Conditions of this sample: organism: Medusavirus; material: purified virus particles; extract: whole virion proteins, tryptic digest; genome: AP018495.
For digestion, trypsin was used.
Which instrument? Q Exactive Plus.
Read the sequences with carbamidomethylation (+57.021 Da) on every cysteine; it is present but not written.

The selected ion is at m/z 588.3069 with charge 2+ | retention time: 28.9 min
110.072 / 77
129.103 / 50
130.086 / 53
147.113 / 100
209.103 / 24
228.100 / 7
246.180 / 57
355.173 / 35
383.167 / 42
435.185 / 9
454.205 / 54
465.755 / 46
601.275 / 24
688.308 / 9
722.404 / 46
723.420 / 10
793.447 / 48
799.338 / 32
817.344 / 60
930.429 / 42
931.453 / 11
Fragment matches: 147.11 = y1 | 246.18 = y2 | 722.40 = y6 | 793.45 = y7 | 465.76 = y8(2+) | 383.17 = b4 | 454.21 = b5 | 601.28 = b6 | 688.31 = b7 | 817.34 = b8 | 930.43 = b9 | 129.10 = y1-H2O | 130.09 = y1-NH3 | 228.10 = b3-H2O | 799.34 = b8-H2O | 355.17 = a4 | 209.10 = internal AH | 435.19 = internal AFSE | 110.07 = imm. H
Candidate: SSAHAFSEIVK
Conf.: almost certain, 99%
Modifications: none; Elemental formula: C52H82N14O17; Calculated mass: 1174.5982 Da; Mass error: +0.9 ppm; Matched intensity: 97%; Bond coverage: 8 of 10; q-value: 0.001; Precursor neutral mass: 1174.599 Da